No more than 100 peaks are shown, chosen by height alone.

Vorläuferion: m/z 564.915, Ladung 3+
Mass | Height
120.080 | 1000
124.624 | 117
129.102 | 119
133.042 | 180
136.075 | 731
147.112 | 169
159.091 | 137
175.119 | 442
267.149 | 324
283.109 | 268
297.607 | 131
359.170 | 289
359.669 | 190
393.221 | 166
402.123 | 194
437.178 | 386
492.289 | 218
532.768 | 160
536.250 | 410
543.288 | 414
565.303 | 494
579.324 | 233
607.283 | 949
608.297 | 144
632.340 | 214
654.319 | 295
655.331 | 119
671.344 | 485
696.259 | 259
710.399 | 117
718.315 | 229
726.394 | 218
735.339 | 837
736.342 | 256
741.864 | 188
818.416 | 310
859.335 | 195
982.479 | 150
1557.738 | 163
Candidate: FFNDGDYVQAVM(ox)DR
Assignment confidence: 0.99
Could also be: none in contention
PTMs: oxidation on M12
Formula: C74H105N19O25S
Monoisotopic mass: 1691.7250 Da
Cleavages seen: 7 of 13
Protein match: Alpha-1,4 glucan phosphorylase (pygl-1, Q9N5U1)
Observed mass: 1691.723 Da
Order not shown by the fragments: F1-D6, M12-D13
Assignments: y1 175.119, y3 437.178, y4 536.250, y5 607.283, y6 735.339, b6 696.259, b7 859.335, y5-CH4SO 543.288, y6-CH4SO 671.344, y6-NH3 718.315, y6-H2O^2+ 359.170, a2 267.149, NDGD internal 402.123, Imm-F 120.080, Imm-Y 136.075, y6-H2O^2+ M+1 359.669, y6 M+1 736.342

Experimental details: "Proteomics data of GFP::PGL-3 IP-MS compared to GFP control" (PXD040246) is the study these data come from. Derived from Caenorhabditis elegans. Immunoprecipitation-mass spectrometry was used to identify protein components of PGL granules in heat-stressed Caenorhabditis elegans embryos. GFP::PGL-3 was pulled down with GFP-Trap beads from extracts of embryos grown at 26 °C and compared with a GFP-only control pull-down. Recorded for this sample: material: embryos; treatment: heat stress (26 °C); extract: GFP-Trap immunoprecipitation. Enzyme: trypsin. The peptide ions were fragmented by HCD; the mass spectrometer was Orbitrap Exploris 480.